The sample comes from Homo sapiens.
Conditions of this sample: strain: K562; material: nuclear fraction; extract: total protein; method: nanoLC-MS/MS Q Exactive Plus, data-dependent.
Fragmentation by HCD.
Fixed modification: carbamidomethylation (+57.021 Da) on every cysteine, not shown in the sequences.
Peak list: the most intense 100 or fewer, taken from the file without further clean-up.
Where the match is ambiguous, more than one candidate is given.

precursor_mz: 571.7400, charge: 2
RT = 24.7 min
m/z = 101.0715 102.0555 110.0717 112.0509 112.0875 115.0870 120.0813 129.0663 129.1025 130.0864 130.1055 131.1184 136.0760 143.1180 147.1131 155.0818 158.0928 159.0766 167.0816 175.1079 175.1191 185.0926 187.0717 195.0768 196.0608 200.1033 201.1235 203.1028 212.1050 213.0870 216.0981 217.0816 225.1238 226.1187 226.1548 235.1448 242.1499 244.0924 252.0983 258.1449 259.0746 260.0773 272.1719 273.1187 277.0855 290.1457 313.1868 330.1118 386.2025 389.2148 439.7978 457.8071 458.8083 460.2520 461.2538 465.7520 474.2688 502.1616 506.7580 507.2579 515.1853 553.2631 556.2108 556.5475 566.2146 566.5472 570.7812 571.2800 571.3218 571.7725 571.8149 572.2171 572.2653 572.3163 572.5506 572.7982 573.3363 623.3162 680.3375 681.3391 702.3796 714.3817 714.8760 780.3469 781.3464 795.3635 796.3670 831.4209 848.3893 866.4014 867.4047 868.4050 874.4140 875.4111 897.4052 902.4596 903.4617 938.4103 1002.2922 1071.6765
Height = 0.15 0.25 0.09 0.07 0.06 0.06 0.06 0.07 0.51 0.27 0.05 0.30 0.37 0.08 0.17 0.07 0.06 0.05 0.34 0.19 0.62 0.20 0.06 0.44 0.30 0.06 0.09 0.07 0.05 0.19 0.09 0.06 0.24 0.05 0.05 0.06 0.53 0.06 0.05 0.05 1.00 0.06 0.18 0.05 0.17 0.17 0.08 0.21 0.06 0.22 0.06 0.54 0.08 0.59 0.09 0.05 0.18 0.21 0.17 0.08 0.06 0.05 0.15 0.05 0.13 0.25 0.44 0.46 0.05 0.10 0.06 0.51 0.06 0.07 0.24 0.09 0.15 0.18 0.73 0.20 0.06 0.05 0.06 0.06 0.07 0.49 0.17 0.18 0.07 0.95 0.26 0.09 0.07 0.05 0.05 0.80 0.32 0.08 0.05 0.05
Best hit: EM(+15.99)ADGYAVDR
Certainty: 99%
Chemical formula: C46H71N13O19S | Precursor mass error: -4.8 ppm | Intensity explained: 40% | Backbone bonds with an ion: 8 of 9 | Protein match: Heterogeneous nuclear ribonucleoprotein L (HNRNPL, P14866) | Position in protein: 425-434 | Taxon: Homo sapiens | Neutral mass: 1141.465 Da | Residues whose order the peaks leave open: E1-M2
Peak labels: 175.1191 y1 +R, 290.1457 y2 +D, 389.2148 y3 +V, 460.2520 y4 +A, 623.3162 y5 +Y, 680.3375 y6 +G, 795.3635 y7 +D, 866.4014 y8 +A, 277.0855 b2 +EM(+15.99), 158.0928 y1-NH3, 273.1187 y2-NH3, 848.3893 y8-H2O, 213.0870 b2-CH4SO, 259.0746 b2-H2O, 330.1118 b3-H2O, 502.1616 b5-H2O, 102.0555 a1, 159.0766 int(AD-CO), 187.0717 int(AD), 244.0924 int(ADG), 112.0875 imm. R-NH3, 136.0760 imm. Y, 260.0773 b2-H2O isotope, 461.2538 y4 isotope, 681.3391 y6 isotope, 796.3670 y7 isotope, 867.4047 y8 isotope, 868.4050 y8 2nd isotope